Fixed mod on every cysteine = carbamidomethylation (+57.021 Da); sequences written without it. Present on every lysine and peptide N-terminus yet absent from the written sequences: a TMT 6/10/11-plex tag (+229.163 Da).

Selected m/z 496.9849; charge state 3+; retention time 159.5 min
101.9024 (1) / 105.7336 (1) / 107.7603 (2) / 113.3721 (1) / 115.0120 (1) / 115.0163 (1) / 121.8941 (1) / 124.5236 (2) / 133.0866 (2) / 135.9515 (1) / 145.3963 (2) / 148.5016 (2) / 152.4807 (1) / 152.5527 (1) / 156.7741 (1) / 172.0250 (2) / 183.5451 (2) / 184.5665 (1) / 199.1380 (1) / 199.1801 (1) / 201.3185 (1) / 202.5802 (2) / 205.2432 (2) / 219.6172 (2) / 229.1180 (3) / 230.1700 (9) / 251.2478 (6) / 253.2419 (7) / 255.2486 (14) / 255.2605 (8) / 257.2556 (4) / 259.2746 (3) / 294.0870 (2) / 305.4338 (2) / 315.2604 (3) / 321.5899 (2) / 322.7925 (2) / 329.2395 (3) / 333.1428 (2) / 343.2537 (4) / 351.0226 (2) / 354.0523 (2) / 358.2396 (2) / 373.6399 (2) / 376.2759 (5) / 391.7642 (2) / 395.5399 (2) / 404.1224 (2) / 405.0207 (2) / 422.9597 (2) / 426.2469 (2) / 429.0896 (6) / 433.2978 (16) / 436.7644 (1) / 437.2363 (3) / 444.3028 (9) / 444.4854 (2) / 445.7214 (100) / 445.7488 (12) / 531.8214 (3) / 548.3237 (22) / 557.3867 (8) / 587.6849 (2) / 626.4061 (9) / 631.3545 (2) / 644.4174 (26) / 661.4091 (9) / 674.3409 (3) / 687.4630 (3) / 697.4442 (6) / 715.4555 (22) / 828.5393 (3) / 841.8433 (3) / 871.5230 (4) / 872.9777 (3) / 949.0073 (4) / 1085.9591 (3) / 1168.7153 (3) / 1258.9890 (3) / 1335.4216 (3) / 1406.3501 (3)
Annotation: y1+ = 376.2759, y2+ = 433.2978, y3+ = 548.3237, y4+ = 661.4091, b1+ = 343.2537, b2+ = 444.3028, b3+ = 557.3867, b4+ = 644.4174, b5+ = 715.4555, b6+ = 828.5393, b4-H2O+ = 626.4061, b5-H2O+ = 697.4442, a1+ = 315.2604, a5+ = 687.4630, intact tag = 230.1700
Candidate peptides:
* LTLSALIDGK (prob. 60%)
* LTLSALLDGK (prob. 35%)
The I/L forms fit the peaks equally well.
Precursor neutral mass: 1487.933 Da

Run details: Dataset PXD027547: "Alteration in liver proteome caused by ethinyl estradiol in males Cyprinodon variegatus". Taxon: Cyprinodon variegatus. Liver proteins extracted in urea/thiourea/CHAPS by sonication, acetone precipitated, trypsin digested, TMT10-plex labelled, pooled, high-pH reversed-phase fractionated into 8 fractions; nanoLC (EASY-nLC) ESI-MS/MS on LTQ Orbitrap Elite. Sample conditions: run type: fraction series; material: liver; sex: male; TMT mix: 5 ethinyl estradiol 100 ng/L pools and 5 solvent control (DMSO) pools; time: 7 days exposure. Digestion: trypsin. Mass spectrometer: LTQ Orbitrap Elite.